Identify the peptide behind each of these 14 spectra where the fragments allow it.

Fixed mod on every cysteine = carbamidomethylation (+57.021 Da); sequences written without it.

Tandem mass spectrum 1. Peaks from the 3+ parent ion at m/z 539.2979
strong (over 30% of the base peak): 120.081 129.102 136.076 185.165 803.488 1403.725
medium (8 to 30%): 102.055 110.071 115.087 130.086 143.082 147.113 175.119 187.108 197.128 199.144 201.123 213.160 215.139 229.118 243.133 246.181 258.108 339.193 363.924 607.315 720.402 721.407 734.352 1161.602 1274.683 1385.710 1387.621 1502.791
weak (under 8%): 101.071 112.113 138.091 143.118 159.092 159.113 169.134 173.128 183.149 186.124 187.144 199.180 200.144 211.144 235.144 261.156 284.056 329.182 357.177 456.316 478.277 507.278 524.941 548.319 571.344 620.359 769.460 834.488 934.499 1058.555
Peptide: LVELNEDVRPYIR
Certainty: 0.99
Next best: none
Calculated monoisotopic mass: 1614.8730 Da
Error: -0.7 ppm
Explained peaks: 1403.725 y11 | 185.165 a2 | 803.488 y6 | 136.076 immonium Y | 1502.791 y12 | 1274.683 y10 | 175.119 y1 | 213.160 b2 | 102.055 immonium E | 1385.710 y11-H2O | 1161.602 y9 | 548.319 y4 | 357.177 int ELN

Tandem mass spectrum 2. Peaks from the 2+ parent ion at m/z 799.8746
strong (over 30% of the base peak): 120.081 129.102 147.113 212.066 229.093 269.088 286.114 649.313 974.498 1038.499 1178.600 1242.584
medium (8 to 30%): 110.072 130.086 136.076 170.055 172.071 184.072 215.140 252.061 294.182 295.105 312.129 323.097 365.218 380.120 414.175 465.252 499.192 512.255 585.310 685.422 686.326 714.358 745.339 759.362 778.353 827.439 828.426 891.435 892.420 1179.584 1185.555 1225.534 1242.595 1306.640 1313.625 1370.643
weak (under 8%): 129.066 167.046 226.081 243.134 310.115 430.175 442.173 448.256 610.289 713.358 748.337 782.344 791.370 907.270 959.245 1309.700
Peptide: NNGAGFFLEHM(ox)AFK
Certainty: 0.99
Next best: none
Calculated monoisotopic mass: 1597.7347 Da
Error: -0.1 ppm
Explained peaks: 229.093 b2 | 286.114 b3 | 120.081 immonium F | 1038.499 y8 | 147.113 y1 | 212.066 b2-NH3 | 269.088 b3-NH3 | 1178.600 y10-CH4SO | 649.313 y5 | 129.102 y1-H2O | 294.182 y2 | 891.435 y7 | 1242.595 y10 | 778.353 y6 | 130.086 y1-NH3 | 585.310 y5-CH4SO | 512.255 y4 | 827.439 y7-CH4SO | 714.358 y6-CH4SO | 1185.555 y9 | 414.175 b5 | 215.140 int LE-CO | 465.252 int GFFL | 1370.643 y12 | 110.072 immonium H | 365.218 y3 | 172.071 int NG | 1313.625 y11 | 129.066 int GA | 791.370 p-NH3^2+ | 243.134 int LE | 448.256 y4-CH4SO

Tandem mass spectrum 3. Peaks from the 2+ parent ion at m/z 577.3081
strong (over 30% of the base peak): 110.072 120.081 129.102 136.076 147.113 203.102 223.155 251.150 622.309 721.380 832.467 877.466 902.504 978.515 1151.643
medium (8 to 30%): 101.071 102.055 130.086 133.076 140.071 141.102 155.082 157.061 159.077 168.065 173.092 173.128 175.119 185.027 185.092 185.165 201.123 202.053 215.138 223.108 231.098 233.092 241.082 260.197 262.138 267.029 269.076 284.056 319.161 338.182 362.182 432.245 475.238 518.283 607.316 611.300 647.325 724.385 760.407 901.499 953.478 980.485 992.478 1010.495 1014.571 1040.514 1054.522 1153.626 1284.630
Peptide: ISTQLEFTSK
Certainty: 0.90
Next best: none
Calculated monoisotopic mass: 1152.6027 Da
Error: -0.9 ppm
Explained peaks: 147.113 y1 | 129.102 y1-H2O | 120.081 immonium F | 130.086 y1-NH3 | 173.128 a2 | 102.055 immonium E | 201.123 b2 | 101.071 immonium Q | 953.478 y8 | 724.385 y6 | 611.300 y5 | 1040.514 y9

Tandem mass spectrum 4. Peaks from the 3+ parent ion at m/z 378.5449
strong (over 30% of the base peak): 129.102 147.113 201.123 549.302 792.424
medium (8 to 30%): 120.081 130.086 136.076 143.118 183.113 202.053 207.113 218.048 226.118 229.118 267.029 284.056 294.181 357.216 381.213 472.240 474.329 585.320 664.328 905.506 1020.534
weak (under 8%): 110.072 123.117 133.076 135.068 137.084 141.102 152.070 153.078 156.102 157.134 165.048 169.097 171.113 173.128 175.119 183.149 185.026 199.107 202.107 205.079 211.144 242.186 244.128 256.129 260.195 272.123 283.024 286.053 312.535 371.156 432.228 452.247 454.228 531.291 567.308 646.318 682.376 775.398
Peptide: LDIKDPASFK
Certainty: 0.99
Next best: none
Calculated monoisotopic mass: 1132.6128 Da
Error: +0.0 ppm
Explained peaks: 129.102 y1-H2O | 549.302 y5 | 201.123 a2 | 792.424 y7 | 147.113 y1 | 664.328 y6 | 381.213 y3 | 130.086 y1-NH3 | 120.081 immonium F | 294.181 y2 | 472.240 int DIKD | 229.118 b2 | 905.506 y8 | 1020.534 y9 | 585.320 b5 | 357.216 int DIK | 775.398 y7-NH3 | 452.247 y4 | 141.102 int PA-CO | 531.291 y5-H2O | 646.318 y6-H2O | 244.128 int KD | 242.186 int IK | 169.097 int PA | 256.129 int PAS | 567.308 b5-H2O | 682.376 b6 | 371.156 int DPAS

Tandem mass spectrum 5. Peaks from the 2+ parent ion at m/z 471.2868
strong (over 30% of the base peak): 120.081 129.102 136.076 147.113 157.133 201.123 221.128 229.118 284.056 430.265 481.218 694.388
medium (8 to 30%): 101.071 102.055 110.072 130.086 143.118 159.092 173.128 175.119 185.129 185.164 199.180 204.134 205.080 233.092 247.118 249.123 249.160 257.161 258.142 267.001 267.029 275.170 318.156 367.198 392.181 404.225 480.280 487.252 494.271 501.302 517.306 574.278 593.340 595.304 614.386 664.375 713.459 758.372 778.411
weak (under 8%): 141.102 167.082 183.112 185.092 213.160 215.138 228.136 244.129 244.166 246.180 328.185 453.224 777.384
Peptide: DLVIAPSVK
Certainty: 0.99
Next best: none
Calculated monoisotopic mass: 940.5593 Da
Error: -0.3 ppm
Explained peaks: 201.123 a2 | 229.118 b2 | 430.265 y4 | 129.102 y1-H2O | 147.113 y1 | 614.386 y6 | 501.302 y5 | 713.459 y7 | 130.086 y1-NH3 | 328.185 b3 | 246.180 y2

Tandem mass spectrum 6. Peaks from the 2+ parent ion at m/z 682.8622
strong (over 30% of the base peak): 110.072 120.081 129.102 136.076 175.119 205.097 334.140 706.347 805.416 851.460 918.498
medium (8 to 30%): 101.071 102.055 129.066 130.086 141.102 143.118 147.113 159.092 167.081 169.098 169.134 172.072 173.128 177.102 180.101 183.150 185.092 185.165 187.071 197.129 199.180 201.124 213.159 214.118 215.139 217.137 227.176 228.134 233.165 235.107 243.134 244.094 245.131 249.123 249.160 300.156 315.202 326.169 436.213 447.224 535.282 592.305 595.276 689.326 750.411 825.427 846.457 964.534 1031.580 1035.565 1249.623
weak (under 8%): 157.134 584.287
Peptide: FGEILVNGVSSSR
Certainty: 0.99
Next best: none
Calculated monoisotopic mass: 1363.7096 Da
Error: +0.2 ppm
Explained peaks: 120.081 immonium F | 805.416 y8 | 918.498 y9 | 706.347 y7 | 334.140 b3 | 175.119 y1 | 205.097 b2 | 102.055 immonium E | 592.305 y6 | 185.165 int LV-CO | 447.224 b4 | 243.134 int EI | 215.139 int EI-CO | 213.159 int LV | 1031.580 y10 | 227.176 int IL | 300.156 int GEI | 199.180 int IL-CO | 172.072 int NG | 214.118 int VN | 187.071 int GE | 177.102 a2 | 689.326 y7-NH3 | 436.213 y4 | 535.282 y5

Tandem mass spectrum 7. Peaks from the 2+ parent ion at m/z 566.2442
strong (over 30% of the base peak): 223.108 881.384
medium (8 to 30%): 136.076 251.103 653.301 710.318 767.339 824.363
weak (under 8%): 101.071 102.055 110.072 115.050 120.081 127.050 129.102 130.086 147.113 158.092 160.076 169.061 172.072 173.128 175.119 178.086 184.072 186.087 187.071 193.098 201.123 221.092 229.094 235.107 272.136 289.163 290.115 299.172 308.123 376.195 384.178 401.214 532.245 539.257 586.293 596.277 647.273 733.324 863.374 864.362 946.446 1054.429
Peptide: SYGGGGGGYSNR
Certainty: 0.99
Next best: none
Calculated monoisotopic mass: 1130.4741 Da
Error: -0.2 ppm
Explained peaks: 223.108 a2 | 881.384 y10 | 136.076 immonium Y | 824.363 y9 | 251.103 b2 | 767.339 y8 | 710.318 y7 | 653.301 y6 | 175.119 y1 | 376.195 y3 | 596.277 y5 | 539.257 y4 | 863.374 y10-H2O | 864.362 y10-NH3 | 308.123 b3 | 115.050 int GG | 172.072 int GGG | 229.094 int GGGG | 289.163 y2 | 221.092 int YG | 158.092 y1-NH3 | 193.098 int YG-CO | 290.115 b3-H2O | 384.178 y8^2+ | 272.136 y2-NH3

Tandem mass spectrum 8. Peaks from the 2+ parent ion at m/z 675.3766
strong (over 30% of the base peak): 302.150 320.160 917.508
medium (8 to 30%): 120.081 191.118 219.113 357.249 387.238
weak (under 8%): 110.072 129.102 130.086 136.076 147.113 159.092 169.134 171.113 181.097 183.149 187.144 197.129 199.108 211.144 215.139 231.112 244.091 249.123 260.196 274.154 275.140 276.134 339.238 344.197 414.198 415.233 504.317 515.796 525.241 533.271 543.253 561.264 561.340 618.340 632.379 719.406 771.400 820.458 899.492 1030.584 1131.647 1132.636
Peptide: AFTLPTSAGFPLK
Certainty: 0.99
Next best: none
Calculated monoisotopic mass: 1348.7391 Da
Error: -0.3 ppm
Explained peaks: 917.508 y9 | 302.150 b3-H2O | 320.160 b3 | 219.113 b2 | 191.118 a2 | 357.249 y3 | 120.081 immonium F | 719.406 y7 | 187.144 int TL-CO | 1030.584 y10 | 147.113 y1 | 415.233 b4-H2O | 561.264 int PTSAGF | 820.458 y8 | 1131.647 y11 | 276.134 int AGF | 504.317 y4 | 899.492 y9-H2O | 129.102 y1-H2O | 561.340 y5 | 171.113 int PT-CO | 231.112 int FT-H2O | 183.149 int LP-CO | 211.144 int LP | 199.108 int PT | 249.123 int FT | 130.086 y1-NH3 | 215.139 int TL | 771.400 b8-H2O | 632.379 y6 | 515.796 y10^2+ | 339.238 y3-H2O | 181.097 int PT-H2O | 197.129 int TL-H2O | 414.198 int PTSAG | 260.196 y2

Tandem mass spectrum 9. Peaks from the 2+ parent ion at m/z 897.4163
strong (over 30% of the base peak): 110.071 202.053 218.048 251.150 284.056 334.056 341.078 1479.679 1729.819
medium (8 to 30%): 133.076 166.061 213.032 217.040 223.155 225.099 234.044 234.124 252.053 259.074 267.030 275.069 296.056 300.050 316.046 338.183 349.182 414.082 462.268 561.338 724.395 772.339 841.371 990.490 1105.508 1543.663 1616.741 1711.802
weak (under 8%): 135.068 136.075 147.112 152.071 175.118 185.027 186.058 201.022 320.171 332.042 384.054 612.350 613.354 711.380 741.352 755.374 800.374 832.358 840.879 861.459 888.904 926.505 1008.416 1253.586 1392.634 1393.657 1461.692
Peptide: LHSGM(ox)FDEHYVLSSR
Certainty: 0.99
Next best: none
Calculated monoisotopic mass: 1792.8203 Da
Error: -1.2 ppm
Explained peaks: 251.150 b2 | 1479.679 y13-CH4SO | 110.071 immonium H | 1543.663 y13 | 990.490 y8 | 338.183 b3 | 223.155 a2 | 772.339 y13^2+ | 1616.741 y14-CH4SO | 349.182 y3 | 724.395 y6 | 462.268 y4 | 1105.508 y9 | 561.338 y5 | 175.118 y1 | 861.459 y7 | 888.904 p-NH3^2+ | 840.879 y14^2+ | 320.171 b3-H2O | 136.075 immonium Y | 832.358 y14-NH3^2+

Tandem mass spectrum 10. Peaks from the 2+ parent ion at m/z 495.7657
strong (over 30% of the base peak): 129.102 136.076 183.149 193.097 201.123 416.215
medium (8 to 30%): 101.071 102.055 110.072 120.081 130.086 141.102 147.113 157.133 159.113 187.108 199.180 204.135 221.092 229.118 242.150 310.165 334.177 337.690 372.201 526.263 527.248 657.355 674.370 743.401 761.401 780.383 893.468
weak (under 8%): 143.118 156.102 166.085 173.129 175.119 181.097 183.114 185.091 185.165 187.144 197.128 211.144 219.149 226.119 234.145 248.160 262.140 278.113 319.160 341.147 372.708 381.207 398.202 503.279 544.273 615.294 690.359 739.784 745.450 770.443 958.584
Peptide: GYILQPDGK
Certainty: 0.99
Next best: none
Calculated monoisotopic mass: 989.5182 Da
Error: -1.4 ppm
Explained peaks: 416.215 y4 | 193.097 a2 | 136.076 immonium Y | 129.102 y1-H2O | 204.135 y2 | 221.092 b2 | 527.248 y5-NH3 | 657.355 y6 | 147.113 y1 | 187.108 y2-NH3 | 130.086 y1-NH3 | 101.071 immonium Q | 526.263 y5-H2O | 334.177 b3 | 242.150 int LQ | 319.160 y3 | 398.202 y4-H2O | 544.273 y5 | 226.119 int QP | 770.443 y7 | 341.147 int QPD

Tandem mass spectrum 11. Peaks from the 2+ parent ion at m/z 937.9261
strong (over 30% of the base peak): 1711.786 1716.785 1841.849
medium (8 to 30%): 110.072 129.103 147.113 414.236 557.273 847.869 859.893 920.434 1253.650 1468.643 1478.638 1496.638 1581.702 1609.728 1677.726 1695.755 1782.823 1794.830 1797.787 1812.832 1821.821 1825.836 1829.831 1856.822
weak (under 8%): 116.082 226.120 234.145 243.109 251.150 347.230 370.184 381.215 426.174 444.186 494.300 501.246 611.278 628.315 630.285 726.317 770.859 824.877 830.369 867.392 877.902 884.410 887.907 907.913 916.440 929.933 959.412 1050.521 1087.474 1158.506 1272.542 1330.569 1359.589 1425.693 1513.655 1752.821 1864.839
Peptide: MSRLLDAEEEDEFYK
Certainty: 0.60
Next best: none
Explained peaks: 147.113 y1 | 129.103 y1-H2O | 959.412 y7 | 830.369 y6 | 1272.542 b11-NH3 | 916.440 b8

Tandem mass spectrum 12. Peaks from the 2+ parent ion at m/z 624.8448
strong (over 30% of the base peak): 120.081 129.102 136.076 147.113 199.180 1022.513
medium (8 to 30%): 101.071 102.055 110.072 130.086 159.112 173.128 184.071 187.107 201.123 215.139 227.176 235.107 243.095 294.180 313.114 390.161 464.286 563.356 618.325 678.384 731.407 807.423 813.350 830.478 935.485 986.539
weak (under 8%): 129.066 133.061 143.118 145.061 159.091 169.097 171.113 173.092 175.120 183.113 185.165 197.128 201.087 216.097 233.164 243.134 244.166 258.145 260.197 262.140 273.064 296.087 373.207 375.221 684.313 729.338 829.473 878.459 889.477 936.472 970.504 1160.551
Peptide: LLSGAEDVGLFK
Certainty: 0.99
Next best: none
Calculated monoisotopic mass: 1247.6762 Da
Error: -0.9 ppm
Explained peaks: 199.180 a2 | 1022.513 y10 | 120.081 immonium F | 147.113 y1 | 129.102 y1-H2O | 227.176 b2 | 102.055 immonium E | 464.286 y4 | 130.086 y1-NH3 | 201.123 int LS | 807.423 y7 | 563.356 y5 | 101.071 int GA-CO | 935.485 y9 | 294.180 y2 | 173.128 int LS-CO | 678.384 y6 | 258.145 int LSG | 216.097 int SGA | 129.066 int GA | 878.459 y8 | 145.061 int SG | 143.118 int GL-CO | 173.092 int AE-CO | 171.113 int GL | 183.113 int LS-H2O | 201.087 int AE

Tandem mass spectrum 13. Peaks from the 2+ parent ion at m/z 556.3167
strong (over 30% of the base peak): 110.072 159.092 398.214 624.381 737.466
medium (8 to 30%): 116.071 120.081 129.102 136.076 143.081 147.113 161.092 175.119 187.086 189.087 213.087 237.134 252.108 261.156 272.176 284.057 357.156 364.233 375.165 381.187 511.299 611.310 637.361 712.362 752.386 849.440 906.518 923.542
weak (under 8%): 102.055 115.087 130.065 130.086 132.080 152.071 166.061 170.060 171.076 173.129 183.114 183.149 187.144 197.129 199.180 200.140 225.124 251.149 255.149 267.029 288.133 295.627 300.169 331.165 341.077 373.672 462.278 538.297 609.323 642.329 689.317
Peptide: STWIIIHNK
Certainty: 0.99
Next best: none
Calculated monoisotopic mass: 1110.6186 Da
Error: +0.2 ppm
Explained peaks: 159.092 immonium W | 624.381 y5 | 737.466 y6 | 398.214 y3 | 110.072 immonium H | 357.156 b3-H2O | 272.176 int WI-CO | 261.156 y2 | 161.092 a2 | 129.102 y1-H2O | 147.113 y1 | 511.299 y4 | 189.087 b2 | 923.542 y7 | 252.108 int HN | 364.233 int IIH | 906.518 y7-NH3 | 375.165 b3 | 381.187 y3-NH3 | 300.169 int WI | 130.086 y1-NH3 | 251.149 int IH | 288.133 int TW | 171.076 b2-H2O | 462.278 y7^2+

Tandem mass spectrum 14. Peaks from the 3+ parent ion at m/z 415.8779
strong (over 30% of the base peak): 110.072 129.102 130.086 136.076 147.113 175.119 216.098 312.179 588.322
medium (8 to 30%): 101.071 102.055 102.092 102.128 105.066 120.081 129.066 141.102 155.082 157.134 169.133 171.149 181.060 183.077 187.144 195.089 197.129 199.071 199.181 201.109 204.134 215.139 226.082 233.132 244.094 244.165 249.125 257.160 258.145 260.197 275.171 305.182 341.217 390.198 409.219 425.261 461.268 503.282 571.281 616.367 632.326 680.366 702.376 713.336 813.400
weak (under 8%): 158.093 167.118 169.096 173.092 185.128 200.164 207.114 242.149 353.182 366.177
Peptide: EADIHPQNPPK
Certainty: 0.99
Next best: none
Calculated monoisotopic mass: 1244.6149 Da
Error: -2.5 ppm
Explained peaks: 129.102 y1-H2O | 110.072 immonium H | 147.113 y1 | 130.086 y1-NH3 | 102.055 a1 | 244.165 y2 | 680.366 y6 | 101.071 immonium Q | 341.217 y3 | 183.077 b2-H2O | 409.219 y7^2+ | 173.092 a2

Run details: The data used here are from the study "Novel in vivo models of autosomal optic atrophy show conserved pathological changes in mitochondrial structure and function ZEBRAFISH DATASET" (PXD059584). Source species: Danio rerio. Proteolysis: trypsin. Run on Q Exactive. The peak lists were processed by MaxQuant, which moves fragments of known charge to their 1+ m/z.